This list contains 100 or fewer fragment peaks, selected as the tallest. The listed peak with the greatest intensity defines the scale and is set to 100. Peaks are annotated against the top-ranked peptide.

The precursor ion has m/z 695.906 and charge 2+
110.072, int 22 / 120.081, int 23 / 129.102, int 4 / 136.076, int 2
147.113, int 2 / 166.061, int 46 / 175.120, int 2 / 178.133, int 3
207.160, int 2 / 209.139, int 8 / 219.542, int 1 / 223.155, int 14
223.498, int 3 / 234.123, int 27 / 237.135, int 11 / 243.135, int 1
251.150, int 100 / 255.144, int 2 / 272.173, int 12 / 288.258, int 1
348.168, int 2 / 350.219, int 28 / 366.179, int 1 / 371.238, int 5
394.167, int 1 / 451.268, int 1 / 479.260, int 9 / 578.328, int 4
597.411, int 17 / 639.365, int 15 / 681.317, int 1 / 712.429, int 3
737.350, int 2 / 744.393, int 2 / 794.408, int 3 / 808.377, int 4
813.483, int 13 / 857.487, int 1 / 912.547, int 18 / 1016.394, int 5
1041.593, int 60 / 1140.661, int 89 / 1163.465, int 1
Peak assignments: 175.12 y1+, 272.17 y2+, 371.24 y3+, 597.41 y5+, 712.43 y6+, 813.48 y7+, 912.55 y8+, 1041.59 y9+, 1140.66 y10+, 639.37 y11++, 251.15 b2+, 350.22 b3+, 479.26 b4+, 578.33 b5+, 794.41 b7+, 255.14 y2-NH3+, 223.16 a2+, 451.27 a4+, 209.14 internal HV-CO, 237.14 internal HV, 348.17 internal HVE-H2O, 366.18 internal HVE, 110.07 imm(H)
Ranking:
1) IHVEVTDLIVPR (99%)
PTMs: none; Formula: C63H107N17O18; Monoisotopic mass: 1389.7980 Da; Intensity explained: 77%; Measured neutral mass: 1389.797 Da; Residues whose order the peaks leave open: none

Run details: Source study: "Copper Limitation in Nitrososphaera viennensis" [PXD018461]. The sample originates from Nitrososphaera viennensis EN76. Protein cleavage by trypsin. Recorded on Q Exactive Plus. The peak lists were processed by MaxQuant, which moves fragments of known charge to their 1+ m/z.